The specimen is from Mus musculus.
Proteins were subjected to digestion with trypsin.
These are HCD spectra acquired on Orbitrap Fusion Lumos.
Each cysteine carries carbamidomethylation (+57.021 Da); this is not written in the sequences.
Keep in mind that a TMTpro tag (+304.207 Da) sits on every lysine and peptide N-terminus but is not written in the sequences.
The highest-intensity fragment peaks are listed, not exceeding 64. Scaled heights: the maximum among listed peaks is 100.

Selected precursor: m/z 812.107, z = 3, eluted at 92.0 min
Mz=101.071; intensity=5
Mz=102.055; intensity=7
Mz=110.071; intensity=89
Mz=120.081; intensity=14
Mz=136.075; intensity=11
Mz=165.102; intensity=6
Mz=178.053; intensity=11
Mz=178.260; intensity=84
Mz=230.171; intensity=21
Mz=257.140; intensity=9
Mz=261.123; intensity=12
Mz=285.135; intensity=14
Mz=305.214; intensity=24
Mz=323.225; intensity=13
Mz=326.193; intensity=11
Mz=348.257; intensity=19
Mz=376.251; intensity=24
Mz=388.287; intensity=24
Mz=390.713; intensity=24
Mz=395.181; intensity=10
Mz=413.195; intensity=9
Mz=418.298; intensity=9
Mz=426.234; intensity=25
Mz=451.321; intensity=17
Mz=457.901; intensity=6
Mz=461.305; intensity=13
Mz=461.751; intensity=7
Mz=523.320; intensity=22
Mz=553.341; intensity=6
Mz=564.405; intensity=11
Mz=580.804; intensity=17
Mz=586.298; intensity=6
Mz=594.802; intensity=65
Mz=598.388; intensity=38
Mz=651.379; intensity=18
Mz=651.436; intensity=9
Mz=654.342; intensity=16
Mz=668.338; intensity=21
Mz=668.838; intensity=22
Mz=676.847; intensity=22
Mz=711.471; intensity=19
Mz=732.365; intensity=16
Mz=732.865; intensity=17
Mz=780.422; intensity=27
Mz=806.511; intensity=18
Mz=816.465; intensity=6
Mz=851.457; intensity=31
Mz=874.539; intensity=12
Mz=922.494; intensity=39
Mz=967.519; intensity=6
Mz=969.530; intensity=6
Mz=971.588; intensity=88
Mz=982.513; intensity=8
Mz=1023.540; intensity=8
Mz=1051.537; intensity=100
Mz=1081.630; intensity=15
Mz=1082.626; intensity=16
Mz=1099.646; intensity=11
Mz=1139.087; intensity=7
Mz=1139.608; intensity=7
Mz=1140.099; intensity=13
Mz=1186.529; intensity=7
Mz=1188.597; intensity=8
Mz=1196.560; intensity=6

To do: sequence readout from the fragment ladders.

Given a precursor m/z of 812.107 and a charge of 3+, the neutral mass equals 2433.299 Da.

y series, C-terminal end first, starting from the mass of water plus a proton (19.018):
y2 598.388: +579.370 = a gap consistent with F + K(+304.21)
y3 711.471: +113.083 = L/I
y4 874.539: +163.068 = Y
y5 971.588: +97.049 = P
y6 1099.646: +128.058 = Q
Gap from the last y ion to MH+: 1334.66 = a stretch that the mass alone does not identify

b series, read from the N-terminus, starting from a proton (1.007):
b1 376.251: +375.244 = A with the terminal +304.21
b2 523.320: +147.069 = F
b3 651.379: +128.059 = Q
b4 780.422: +129.043 = E
b5 851.457: +71.035 = A
b6 922.494: +71.037 = A
b7 1051.537: +129.043 = E
b8 1188.597: +137.060 = H

b 1188.597 plus y 1099.646 differs from the neutral mass plus two protons by 147.07 = F

Combined: AFQEAAEHFQPYL<579.370>. These steps give only the mass of each gap. Any L could be I.

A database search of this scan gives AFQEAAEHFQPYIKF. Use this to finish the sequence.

The gap of 579.370 is K[+304.2071]F, calculated 579.371.
The whole peptide comes to 2433.298 Da, against 2433.299 measured.

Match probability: 0.99
What each peak is: 101.071 -> imm Q; 102.055 -> imm E; 110.071 -> imm H; 120.081 -> imm F; 136.075 -> imm Y; 257.140 -> int HF-CO; 261.123 -> int PY; 285.135 -> int HF; 305.214 -> intact tag; 348.257 -> a1; 376.251 -> b1; 413.195 -> int HFQ; 523.320 -> b2; 594.802 -> b8^2; 598.388 -> y2; 651.379 -> b3; 668.338 -> b9^2; 668.838 -> b9^2 13C; 711.471 -> y3; 732.365 -> b10^2; 732.865 -> b10^2 13C; 780.422 -> b4; 806.511 -> int PYIK; 851.457 -> b5; 874.539 -> y4; 922.494 -> b6; 971.588 -> y5; 1023.540 -> a7; 1051.537 -> b7; 1082.626 -> y6-NH3; 1099.646 -> y6; 1188.597 -> b8